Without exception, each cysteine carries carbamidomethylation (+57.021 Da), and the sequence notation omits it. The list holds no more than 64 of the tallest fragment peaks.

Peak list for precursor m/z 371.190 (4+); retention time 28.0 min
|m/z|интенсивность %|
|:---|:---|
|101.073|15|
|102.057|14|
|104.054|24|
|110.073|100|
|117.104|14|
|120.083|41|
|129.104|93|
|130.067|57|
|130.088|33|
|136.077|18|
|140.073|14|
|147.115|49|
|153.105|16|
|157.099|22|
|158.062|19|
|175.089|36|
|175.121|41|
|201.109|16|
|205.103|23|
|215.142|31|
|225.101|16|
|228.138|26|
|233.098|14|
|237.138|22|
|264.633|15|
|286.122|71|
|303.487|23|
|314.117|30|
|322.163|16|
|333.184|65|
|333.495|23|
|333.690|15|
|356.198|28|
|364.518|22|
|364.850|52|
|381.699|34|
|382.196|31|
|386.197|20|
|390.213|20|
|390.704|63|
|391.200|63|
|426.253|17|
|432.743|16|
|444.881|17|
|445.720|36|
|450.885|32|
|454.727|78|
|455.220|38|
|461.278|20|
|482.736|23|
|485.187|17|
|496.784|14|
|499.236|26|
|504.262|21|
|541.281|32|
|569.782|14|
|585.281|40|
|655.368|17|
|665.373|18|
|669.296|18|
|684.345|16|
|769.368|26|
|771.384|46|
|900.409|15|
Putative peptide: IETMVHSVGHSER
Probability: 99%
Competing matches: none close
Modifications: none
Formula: C61H100N20O21S
Theoretical neutral mass: 1480.7093 Da
Cleavages seen: 9 of 12
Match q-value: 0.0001
Precursor neutral mass: 1480.731 Da
Peak identities:
175.121: y1
391.200: y3
264.633: y4 2+
585.281: y5
684.345: y6
771.384: y7
386.197: y7 2+
454.727: y8 2+
303.487: y8 3+
504.262: y9 2+
569.782: y10 2+
364.518: b10 3+
445.720: y8-H2O 2+
215.142: a2
102.057: imm(E)
104.054: imm(M)
110.073: imm(H)

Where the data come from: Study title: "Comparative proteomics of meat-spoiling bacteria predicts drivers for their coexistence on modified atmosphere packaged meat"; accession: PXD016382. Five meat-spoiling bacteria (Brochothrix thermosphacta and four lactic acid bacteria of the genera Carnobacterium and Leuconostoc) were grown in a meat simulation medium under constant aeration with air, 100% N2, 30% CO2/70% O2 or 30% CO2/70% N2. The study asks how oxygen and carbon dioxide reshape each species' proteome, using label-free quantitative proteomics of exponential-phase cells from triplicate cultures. The enzyme used for digestion was trypsin. Spectra were acquired by HCD fragmentation; the instrument was Q Exactive HF-X.